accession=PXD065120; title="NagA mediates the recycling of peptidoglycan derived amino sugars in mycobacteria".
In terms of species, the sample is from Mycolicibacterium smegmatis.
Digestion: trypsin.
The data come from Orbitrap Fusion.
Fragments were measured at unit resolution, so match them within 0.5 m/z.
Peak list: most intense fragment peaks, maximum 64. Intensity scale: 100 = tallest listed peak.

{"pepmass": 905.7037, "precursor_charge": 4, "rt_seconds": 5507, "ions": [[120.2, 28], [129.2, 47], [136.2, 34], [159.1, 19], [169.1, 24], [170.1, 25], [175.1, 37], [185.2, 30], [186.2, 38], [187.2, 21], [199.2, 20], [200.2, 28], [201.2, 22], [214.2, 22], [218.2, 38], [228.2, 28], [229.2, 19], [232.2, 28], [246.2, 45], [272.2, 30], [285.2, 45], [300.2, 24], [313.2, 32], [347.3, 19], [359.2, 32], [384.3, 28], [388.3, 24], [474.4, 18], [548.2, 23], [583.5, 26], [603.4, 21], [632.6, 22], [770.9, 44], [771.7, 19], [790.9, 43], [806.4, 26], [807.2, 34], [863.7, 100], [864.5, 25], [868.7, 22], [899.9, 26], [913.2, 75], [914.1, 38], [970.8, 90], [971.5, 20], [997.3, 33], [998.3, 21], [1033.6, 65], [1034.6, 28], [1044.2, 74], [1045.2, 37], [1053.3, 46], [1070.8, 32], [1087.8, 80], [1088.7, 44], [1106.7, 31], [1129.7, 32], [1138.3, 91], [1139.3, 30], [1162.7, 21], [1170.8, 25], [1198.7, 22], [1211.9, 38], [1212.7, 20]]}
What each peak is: 175.1 y1 +R, 474.4 y3 +IW, 603.4 y4 +E, 583.5 y9(2+), 770.9 y12(2+) +FEV, 806.4 y13(2+) +A, 863.7 y14(2+) +N, 913.2 y15(2+) +V, 970.8 y16(2+) +D, 1044.2 y17(2+) +F, 1087.8 y18(2+) +S, 1138.3 y19(2+) +T, 1211.9 y20(2+) +F, 232.2 b3 +SGS, 1198.7 b12, 313.2 b4-H2O, 120.2 immonium F, 159.1 immonium W
Top candidate: SGSVLNLNKGEVFTSFDVNAFEVPHGRDEIWR
Est. probability: 0.99
Mass error: +0.0 ppm; Matched intensity: 38%; Bonds covered: 14 of 31; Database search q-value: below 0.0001; Protein match: FeS assembly protein SufD (MSMEI_3044, I7FLB0); Protein's organism: Mycolicibacterium smegmatis